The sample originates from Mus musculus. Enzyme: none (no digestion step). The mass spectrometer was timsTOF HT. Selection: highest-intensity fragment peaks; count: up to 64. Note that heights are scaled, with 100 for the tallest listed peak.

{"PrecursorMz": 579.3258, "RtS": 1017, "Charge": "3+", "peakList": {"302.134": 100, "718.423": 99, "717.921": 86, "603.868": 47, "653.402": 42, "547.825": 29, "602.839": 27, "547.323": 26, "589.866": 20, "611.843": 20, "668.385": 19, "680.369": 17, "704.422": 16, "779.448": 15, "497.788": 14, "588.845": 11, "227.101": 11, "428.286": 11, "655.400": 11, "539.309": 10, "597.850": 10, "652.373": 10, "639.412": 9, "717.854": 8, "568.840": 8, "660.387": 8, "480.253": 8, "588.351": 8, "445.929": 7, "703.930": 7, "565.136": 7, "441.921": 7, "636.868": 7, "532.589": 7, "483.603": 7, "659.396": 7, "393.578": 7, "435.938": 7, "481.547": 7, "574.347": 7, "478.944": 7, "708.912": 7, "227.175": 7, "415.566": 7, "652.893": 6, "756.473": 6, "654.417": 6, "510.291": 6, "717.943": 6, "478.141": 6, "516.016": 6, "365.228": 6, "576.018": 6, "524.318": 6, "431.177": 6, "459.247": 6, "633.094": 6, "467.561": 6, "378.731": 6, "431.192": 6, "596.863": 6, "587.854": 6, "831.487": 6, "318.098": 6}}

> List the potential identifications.
VHKDTVVKSVIVEPEG
Reliability: very strong, 99%

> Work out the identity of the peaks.
227.101 internal EP | 302.134 y3 | 365.228 b3 | 428.286 internal TVVK | 431.177 y4 | 480.253 b4 | 497.788 b9 2+ | 547.323 b10 2+ | 547.825 b10 2+ 13C | 603.868 b11 2+ | 652.373 a6 | 653.402 b12 2+ | 680.369 b6 | 708.912 b13-H2O 2+ | 717.921 b13 2+ | 718.423 b13 2+ 13C | 779.448 b7

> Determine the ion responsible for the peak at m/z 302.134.
The peak at m/z 302.134 is the ion y3, which here means the last 3 residues (PEG), charge 1+.

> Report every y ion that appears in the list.
y3 and y4.

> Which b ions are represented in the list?
b3, b4, b6, b7, b9, b10, b11, b12 and b13.

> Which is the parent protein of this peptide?
Pregnancy zone protein (Pzp, Q61838), residues 906 to 921.